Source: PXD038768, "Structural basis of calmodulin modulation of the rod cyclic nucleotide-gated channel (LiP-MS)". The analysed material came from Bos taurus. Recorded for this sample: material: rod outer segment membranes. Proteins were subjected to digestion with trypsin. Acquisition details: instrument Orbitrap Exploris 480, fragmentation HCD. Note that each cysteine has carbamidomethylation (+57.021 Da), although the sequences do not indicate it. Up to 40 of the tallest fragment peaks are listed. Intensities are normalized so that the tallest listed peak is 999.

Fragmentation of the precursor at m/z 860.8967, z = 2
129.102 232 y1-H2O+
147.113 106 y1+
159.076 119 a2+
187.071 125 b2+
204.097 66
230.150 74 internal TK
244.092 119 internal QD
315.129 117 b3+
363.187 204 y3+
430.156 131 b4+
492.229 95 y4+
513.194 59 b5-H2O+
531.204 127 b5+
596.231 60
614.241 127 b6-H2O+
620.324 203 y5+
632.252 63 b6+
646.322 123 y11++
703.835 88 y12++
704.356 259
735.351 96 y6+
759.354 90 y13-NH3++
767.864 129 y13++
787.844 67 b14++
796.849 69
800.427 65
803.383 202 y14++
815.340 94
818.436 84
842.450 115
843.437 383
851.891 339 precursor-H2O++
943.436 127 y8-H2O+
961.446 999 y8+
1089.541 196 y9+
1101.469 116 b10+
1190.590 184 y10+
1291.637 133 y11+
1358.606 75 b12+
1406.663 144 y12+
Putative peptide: DAQDTTKPEDKESEK, 75%
Observed mass: 1719.779 Da